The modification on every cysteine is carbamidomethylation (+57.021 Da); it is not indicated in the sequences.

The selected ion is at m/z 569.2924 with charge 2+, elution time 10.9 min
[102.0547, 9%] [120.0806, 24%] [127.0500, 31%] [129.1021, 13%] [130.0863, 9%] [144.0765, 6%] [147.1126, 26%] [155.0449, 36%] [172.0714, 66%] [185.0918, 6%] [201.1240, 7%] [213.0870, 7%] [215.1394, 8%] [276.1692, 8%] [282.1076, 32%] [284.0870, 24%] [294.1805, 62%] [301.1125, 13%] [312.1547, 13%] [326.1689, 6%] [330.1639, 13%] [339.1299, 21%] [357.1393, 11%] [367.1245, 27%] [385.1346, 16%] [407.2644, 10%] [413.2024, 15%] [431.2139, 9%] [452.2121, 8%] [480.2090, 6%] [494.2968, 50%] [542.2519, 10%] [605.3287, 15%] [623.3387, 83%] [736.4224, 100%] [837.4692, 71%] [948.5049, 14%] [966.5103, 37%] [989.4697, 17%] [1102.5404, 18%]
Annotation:
- y1, 147.1126
- y2, 294.1805
- y3, 407.2644
- y4, 494.2968
- y5, 623.3387
- y6, 736.4224
- y7, 837.4692
- y8, 966.5103
- b2, 172.0714
- b3, 301.1125
- y1-H2O, 129.1021
- y1-NH3, 130.0863
- y2-H2O, 276.1692
- y5-H2O, 605.3287
- y8-H2O, 948.5049
- b2-NH3, 155.0449
- b3-NH3, 284.0870
- b4-NH3, 385.1346
- a2, 144.0765
- int SI, 201.1240
- int TI, 215.1394
- int IES-H2O, 312.1547
- int IES, 330.1639
- int TIES, 431.2139
- E immonium, 102.0547
- F immonium, 120.0806
Sequences that fit:
1) GNETIESIFK | confident
Modified residues: none | Monoisotopic mass: 1136.5714 Da | Intensity explained: 77% | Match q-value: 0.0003 | Measured neutral mass: 1136.570 Da | Residues whose order the peaks leave open: G1-N2

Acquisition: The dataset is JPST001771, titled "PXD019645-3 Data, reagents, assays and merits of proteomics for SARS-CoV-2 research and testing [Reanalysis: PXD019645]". Experimental condition: material: cells. Digestion: trypsin. Spectra were acquired on Orbitrap Fusion Lumos.